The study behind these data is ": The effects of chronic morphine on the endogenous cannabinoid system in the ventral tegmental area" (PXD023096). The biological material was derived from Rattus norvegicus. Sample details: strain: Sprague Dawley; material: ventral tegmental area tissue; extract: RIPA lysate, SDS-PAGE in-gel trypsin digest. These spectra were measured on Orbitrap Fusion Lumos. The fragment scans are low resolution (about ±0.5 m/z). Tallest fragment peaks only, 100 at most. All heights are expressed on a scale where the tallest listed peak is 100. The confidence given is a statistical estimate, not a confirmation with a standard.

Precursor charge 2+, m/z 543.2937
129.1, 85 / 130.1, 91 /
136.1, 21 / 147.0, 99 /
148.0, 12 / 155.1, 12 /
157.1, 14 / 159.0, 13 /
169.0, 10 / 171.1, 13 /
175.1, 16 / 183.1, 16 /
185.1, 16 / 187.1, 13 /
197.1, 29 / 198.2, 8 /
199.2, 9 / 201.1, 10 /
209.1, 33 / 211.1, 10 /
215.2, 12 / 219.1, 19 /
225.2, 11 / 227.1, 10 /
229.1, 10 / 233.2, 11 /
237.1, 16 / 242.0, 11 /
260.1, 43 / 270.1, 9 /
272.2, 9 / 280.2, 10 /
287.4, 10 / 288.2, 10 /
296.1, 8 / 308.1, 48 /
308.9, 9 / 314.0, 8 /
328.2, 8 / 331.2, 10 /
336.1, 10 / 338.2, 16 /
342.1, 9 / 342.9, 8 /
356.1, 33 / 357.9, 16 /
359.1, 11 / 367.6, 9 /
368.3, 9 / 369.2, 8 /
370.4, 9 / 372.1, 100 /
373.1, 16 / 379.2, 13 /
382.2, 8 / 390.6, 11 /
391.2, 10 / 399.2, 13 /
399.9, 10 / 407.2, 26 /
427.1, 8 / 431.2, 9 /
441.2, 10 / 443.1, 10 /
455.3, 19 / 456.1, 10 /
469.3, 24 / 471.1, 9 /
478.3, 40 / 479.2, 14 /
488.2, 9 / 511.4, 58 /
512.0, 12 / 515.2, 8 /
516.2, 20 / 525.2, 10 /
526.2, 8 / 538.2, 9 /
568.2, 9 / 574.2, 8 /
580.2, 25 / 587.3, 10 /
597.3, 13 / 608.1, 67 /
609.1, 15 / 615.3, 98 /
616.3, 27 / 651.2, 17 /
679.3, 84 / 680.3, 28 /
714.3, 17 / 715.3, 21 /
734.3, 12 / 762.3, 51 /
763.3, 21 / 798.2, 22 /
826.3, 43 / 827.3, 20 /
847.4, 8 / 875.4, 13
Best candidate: (-17.03)-QLM(+15.99)VHAFIK - high, 99%
PTMs: ammonia loss on the N-terminus and oxidation on M3
Calculated mass: 1084.5739 Da
Cleavages seen: 7 of 8
Source protein: Dual specificity mitogen-activated protein kinase kinase 1 (Map2k1, Q01986)
Taxon: Rattus norvegicus
Assignments: y1 +K at 147.0 | y2 +I at 260.1 | y3 +F at 407.2 | y4 +A at 478.3 | y5 +H at 615.3 | y5^2+ at 308.1 | b2 +(-17.03)-QL at 225.2 | b3 +M(+15.99) at 372.1 | b4 +V at 471.1 | b5 +H at 608.1 | b6 +A at 679.3 | b7 +F at 826.3 | y1-18 at 129.1 | y1-17 at 130.1 | a2 at 197.1 | b3 13C at 373.1 | y4 13C at 479.2 | b5 13C at 609.1 | y5 13C at 616.3 | b6 13C at 680.3 | b7 13C at 827.3